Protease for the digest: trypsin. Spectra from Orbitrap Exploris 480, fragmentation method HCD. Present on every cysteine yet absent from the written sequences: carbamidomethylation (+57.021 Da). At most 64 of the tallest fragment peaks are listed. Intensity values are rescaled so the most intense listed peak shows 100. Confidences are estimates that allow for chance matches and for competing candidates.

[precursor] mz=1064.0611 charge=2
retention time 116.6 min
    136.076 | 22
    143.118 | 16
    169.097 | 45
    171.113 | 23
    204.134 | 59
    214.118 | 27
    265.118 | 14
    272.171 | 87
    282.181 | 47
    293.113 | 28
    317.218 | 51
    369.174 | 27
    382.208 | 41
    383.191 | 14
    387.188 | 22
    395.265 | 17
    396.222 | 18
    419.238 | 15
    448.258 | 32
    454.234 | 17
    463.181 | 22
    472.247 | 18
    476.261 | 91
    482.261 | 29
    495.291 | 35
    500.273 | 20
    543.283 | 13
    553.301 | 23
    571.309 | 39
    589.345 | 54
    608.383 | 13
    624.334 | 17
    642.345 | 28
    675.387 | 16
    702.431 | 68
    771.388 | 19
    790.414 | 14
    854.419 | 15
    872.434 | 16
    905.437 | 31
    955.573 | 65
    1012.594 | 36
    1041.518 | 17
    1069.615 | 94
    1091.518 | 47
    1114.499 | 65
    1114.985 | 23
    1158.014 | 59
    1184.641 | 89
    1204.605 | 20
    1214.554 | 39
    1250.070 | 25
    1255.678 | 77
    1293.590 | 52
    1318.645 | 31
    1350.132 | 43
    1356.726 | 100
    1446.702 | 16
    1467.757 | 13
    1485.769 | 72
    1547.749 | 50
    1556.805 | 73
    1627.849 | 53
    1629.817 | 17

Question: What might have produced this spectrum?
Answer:
- AVESLAAETADGGPGVIIGFPR	0.99

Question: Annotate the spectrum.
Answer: {"y14": 1356.73, "y11": 1069.62, "y4": 476.26, "y12": 1184.64, "y2": 272.17, "y13": 1255.68, "y16": 1556.81, "y15": 1485.77, "y6": 702.43, "y9": 955.57, "y5": 589.35, "y17": 1627.85, "b6": 571.31, "y10": 1012.59, "b5-18": 482.26, "b7": 642.35, "b4-18": 369.17, "b2": 171.11, "b6-18": 553.30, "b4": 387.19, "b5": 500.27, "b8": 771.39, "b7-18": 624.33, "b9": 872.43, "a2": 143.12, "b9-18": 854.42, "y3": 419.24, "y15-18": 1467.76}
Apparently also in the isolation window: YESTVTQNLWDDGAVMLGK (2+), giving y2 204.13, b2 293.11, y3 317.22, y4 448.26, y7 675.39, y8 790.41, y9 905.44, y10 1091.52, y11 1204.61, y12 1318.65, y13 1446.70, y14 1547.75